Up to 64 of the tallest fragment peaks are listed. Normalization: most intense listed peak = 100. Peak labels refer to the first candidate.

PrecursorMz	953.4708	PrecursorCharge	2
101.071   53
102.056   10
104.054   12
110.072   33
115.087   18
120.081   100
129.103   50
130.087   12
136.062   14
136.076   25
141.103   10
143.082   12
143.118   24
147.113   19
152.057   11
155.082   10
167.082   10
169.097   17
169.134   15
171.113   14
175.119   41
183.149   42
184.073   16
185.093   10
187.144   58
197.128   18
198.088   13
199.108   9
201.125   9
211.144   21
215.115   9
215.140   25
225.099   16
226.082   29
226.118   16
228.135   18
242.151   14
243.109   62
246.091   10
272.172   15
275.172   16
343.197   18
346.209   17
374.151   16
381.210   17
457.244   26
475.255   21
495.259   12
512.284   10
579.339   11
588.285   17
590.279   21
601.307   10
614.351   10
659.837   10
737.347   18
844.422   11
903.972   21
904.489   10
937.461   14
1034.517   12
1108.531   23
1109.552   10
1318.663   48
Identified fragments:
147.113  y1
275.172  y3
346.209  y4
475.255  y5
590.279  y6
737.347  y7
937.461  y9
1108.531  y11
1318.663  y13
659.837  y13++
215.140  b2
343.197  b3
457.244  b4
588.285  b5
129.103  y1-H2O
130.087  y1-NH3
201.125  y2-NH3
197.128  b2-H2O
187.144  a2
374.151  int(QNM)
101.071  imm(Q)
102.056  imm(E)
104.054  imm(M)
120.081  imm(F)
ID: TLQNMPIGNSLFDEAGAK (99%)
Chemical formula: C82H132N22O28S
Theoretical neutral mass: 1904.9302 Da
Share of listed intensity explained: 48%
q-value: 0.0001
From protein: Phosphoglycerate kinase (pgk-1, P38667)
Position in protein: 247-264
Organism: Neurospora crassa
Precursor neutral mass: 1904.927 Da
Order not fixed by the main ion series: T1-L2, P6-I7, G8-N9, S10-L11, G16-A17

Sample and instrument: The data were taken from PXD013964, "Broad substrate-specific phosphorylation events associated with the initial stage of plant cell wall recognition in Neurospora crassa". Sample organism: Neurospora crassa. The sample: strain: FGSC 2489; genotype: wild type; medium: Vogel's salts, pre-grown on 2% sucrose; treatment: cellobiose; dose: 0.5%; time: 2 minute; extract: IMAC phosphopeptide enrichment. The protease here was trypsin. Which instrument? Q Exactive.